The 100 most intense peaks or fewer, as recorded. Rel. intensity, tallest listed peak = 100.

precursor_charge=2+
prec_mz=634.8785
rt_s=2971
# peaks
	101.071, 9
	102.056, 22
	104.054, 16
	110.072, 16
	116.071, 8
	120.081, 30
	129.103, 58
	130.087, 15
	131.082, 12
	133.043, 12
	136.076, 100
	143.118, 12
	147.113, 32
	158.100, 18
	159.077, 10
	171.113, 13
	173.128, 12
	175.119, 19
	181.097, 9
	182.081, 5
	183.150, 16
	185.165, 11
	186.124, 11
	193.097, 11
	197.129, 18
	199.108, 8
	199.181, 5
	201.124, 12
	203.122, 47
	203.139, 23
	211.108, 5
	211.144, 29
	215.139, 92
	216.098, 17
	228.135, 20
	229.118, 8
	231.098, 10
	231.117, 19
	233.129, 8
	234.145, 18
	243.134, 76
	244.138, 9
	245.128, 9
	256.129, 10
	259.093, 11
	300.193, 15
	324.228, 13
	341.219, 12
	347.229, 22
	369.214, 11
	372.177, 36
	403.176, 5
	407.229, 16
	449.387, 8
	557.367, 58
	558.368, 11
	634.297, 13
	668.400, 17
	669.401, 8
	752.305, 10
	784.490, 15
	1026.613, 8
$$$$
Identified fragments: {"147.113": "y1", "234.145": "y2", "347.229": "y3", "557.367": "y5", "784.490": "y7", "1026.613": "y9", "243.134": "b2", "372.177": "b3", "129.103": "y1-H2O", "130.087": "y1-NH3", "668.400": "y6-NH3", "215.139": "a2", "324.228": "internal PII", "341.219": "internal IVQ", "101.071": "Imm-Q", "102.056": "Imm-E", "244.138": "b2 M+1", "558.368": "y5 M+1", "669.401": "y6-NH3 M+1"}
Candidate peptides:
1. LEEIVQPIISK, 99%
Share of listed intensity explained: 44%; Cleavages seen: 7 of 10; Precursor neutral mass: 1267.742 Da; Order not fixed by the main ion series: L1-E2, V5-Q6, P7-I8

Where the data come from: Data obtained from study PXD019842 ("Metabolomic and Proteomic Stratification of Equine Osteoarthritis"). organism=Equus caballus. Sample details: material: synovial fluid; extract: ProteoMiner depleted. The proteins underwent trypsin digestion. Instrument used: Q Exactive.